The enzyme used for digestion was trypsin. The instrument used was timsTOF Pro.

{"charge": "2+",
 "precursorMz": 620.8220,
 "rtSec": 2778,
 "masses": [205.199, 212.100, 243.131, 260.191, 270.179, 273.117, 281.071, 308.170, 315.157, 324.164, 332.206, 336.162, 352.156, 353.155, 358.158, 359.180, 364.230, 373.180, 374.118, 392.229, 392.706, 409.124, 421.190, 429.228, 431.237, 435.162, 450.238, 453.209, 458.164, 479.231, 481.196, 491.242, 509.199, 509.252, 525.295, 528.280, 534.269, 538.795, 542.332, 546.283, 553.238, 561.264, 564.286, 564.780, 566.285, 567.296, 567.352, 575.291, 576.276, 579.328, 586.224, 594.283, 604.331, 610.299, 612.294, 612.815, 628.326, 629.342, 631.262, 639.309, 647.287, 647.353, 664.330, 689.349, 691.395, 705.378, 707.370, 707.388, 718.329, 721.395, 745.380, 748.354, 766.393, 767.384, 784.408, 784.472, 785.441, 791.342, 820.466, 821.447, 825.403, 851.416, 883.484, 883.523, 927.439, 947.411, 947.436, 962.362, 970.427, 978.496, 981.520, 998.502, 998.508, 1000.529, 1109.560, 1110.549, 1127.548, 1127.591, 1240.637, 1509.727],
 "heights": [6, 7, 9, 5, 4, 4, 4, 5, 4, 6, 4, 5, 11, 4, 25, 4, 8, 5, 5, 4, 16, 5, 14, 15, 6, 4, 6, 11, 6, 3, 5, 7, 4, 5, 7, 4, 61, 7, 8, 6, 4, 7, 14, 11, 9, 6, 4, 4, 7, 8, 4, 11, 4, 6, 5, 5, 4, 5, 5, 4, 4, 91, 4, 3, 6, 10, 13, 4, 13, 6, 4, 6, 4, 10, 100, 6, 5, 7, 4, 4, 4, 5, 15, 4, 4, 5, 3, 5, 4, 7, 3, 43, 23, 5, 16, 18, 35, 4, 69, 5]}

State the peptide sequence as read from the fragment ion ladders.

Precursor m/z 620.8220, charge 2+, neutral mass 1239.629 Da.

y ladder, read from the C-terminal end, beginning with water plus a proton (19.018):
y 421.190: +402.172 = an unresolved gap
y 534.269: +113.079 = L/I
y 647.353: +113.084 = L/I
y 784.408: +137.055 = H
y 883.484: +99.076 = V
y 998.508: +115.024 = D
y 1127.548: +129.040 = E
From the last y ion to the intact peptide (MH+): 113.09 = L/I

Starting from a proton (1.007), the b series reads from the N-terminus:
b2 243.131: +242.124 = possibly E + L/I, or K + N (order not shown)
b3 358.158: +115.027 = D
b5 594.283: +236.125 = possibly H + V (order not shown)
b6 707.370: +113.087 = L/I
b7 820.466: +113.096 = L/I
From the last b ion to the whole peptide (MH+ - H2O): 402.16 = an unresolved gap

These steps get as far as LEDVHLL{402.172}, leaving the gaps open. Mass does not tell L from I, so L stands for either.

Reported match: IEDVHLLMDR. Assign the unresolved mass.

MDR accounts for the 402.172 gap (calc. 402.169).
Total: 1239.628 Da calculated, 1239.629 Da from the precursor.

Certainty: 0.99
Peaks accounted for: 243.13 b2+, 273.12 y2-NH3+, 358.16 b3+, 364.23 int(HLL), 392.71 y6++, 421.19 y3+, 491.24 y8-NH3++, 534.27 y4+, 564.29 y9++, 576.28 b5-H2O+, 594.28 b5+, 629.34 y5-H2O+, 647.35 y5+, 689.35 b6-H2O+, 707.37 b6+, 766.39 y6-H2O+, 767.38 y6-NH3+, 784.41 y6+, 820.47 b7+, 883.48 y7+, 998.51 y8+, 1109.56 y9-H2O+, 1127.55 y9+, 1240.64 parent+